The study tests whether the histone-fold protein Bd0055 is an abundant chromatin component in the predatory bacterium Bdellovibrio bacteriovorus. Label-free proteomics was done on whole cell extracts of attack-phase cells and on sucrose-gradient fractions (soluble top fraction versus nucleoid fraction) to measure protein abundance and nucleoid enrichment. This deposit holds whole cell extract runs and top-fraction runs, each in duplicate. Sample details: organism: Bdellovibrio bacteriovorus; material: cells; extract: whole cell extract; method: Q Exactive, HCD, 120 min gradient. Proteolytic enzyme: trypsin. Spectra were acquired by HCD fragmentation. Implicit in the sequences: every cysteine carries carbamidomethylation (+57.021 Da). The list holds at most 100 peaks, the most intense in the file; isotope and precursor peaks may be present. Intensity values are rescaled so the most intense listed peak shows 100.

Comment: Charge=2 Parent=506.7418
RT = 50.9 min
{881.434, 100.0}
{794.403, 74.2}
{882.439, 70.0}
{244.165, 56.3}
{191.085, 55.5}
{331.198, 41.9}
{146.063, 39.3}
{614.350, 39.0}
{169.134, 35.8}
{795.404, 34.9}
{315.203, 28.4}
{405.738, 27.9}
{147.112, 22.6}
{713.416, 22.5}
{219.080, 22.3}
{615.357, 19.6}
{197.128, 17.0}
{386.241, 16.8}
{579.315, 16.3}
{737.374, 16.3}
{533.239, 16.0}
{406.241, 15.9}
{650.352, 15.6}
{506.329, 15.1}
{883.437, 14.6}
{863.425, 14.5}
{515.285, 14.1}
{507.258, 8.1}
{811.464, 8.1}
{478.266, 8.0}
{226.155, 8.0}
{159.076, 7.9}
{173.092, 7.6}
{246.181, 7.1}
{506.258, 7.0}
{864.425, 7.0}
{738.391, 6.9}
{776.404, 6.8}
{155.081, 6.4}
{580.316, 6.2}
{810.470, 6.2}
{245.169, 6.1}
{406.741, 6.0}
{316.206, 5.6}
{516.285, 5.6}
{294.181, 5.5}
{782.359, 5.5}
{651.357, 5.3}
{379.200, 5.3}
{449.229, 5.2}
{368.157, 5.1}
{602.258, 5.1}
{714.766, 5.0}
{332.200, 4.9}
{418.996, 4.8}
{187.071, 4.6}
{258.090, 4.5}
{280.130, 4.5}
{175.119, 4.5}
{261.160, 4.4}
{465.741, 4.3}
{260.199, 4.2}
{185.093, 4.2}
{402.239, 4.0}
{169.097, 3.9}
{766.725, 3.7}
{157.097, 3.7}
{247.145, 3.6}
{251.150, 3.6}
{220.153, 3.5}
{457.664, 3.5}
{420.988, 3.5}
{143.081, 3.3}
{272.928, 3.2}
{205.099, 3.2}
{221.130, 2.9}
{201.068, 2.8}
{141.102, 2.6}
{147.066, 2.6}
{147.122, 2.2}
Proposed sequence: MSGSATFSPK
Confidence in the match: very strong, 99%
Modified residues: none
Calculated monoisotopic mass: 1011.4695 Da
Precursor error: -0.5 ppm
Cleavages seen: 9 of 9
Protein match: Protein tyrosine phosphatase (B9G79_12740, A0A1Z3NAB7)
Position in protein: 70-79
Protein's organism: Bdellovibrio bacteriovorus
Residues whose order the peaks leave open: none
Ion assignments: 147.112 y1, 155.081 int(AT-H2O), 157.097 int(SP-CO), 159.076 int(SA), 173.092 int(AT), 185.093 int(SP), 191.085 a2, 201.068 b2-H2O, 219.080 b2, 226.155 y2-H2O, 244.165 y2, 245.169 y2+i, 258.090 b3-H2O, 331.198 y3, 332.200 y3+i, 478.266 y4, 579.315 y5, 580.316 y5+i, 650.352 y6, 651.357 y6+i, 737.374 y7, 794.403 y8, 795.404 y8+i, 863.425 y9-H2O, 864.425 y9-H2O+i, 881.434 y9, 882.439 y9+i, 883.437 y9+2i
Apparently also in the isolation window: EAPVVEAPAK, charge 2, m/z 505.78; its peaks: 315.203 y3, 386.241 y4, 515.285 y5, 614.350 y6, 713.416 y7, 810.470 y8